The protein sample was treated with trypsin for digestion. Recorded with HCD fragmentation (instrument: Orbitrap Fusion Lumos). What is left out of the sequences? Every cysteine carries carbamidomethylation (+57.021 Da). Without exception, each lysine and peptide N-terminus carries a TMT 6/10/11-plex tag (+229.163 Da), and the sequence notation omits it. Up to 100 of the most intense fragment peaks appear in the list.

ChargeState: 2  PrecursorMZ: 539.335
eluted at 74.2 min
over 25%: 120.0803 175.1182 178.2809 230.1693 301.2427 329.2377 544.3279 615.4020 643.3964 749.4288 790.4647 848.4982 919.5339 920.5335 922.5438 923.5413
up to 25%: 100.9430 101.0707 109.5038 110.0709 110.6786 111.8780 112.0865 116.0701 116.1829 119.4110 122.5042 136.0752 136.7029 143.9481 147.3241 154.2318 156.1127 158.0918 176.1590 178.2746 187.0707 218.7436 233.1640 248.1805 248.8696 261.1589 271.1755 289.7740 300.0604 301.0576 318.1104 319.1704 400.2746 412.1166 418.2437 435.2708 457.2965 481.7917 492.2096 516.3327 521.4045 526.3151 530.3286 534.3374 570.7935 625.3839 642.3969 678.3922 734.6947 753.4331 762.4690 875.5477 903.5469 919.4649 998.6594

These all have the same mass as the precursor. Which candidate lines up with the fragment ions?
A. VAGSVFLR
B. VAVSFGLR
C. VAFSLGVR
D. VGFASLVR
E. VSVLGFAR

Answer: A, VAGSVFLR.

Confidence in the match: secure
Peak assignments: 643.3964 [b5], 230.1693 [cleaved tag], 175.1182 [y1], 790.4647 [b6], 749.4288 [y7], 544.3279 [b4], 120.0803 [imm(F)], 301.2427 [a1], 329.2377 [b1], 615.4020 [a5], 678.3922 [y6], 271.1755 [y2-NH3], 457.2965 [b3], 233.1640 [FL-CO internal], 158.0918 [y1-NH3], 530.3286 [prec-H2O²⁺], 516.3327 [a4], 903.5469 [b7], 762.4690 [a6], 418.2437 [y3-NH3], 400.2746 [b2], 261.1589 [FL internal], 435.2708 [y3], 526.3151 [b4-H2O], 534.3374 [y4], 625.3839 [b5-H2O], 112.0865 [imm(R-NH3)], 875.5477 [a7]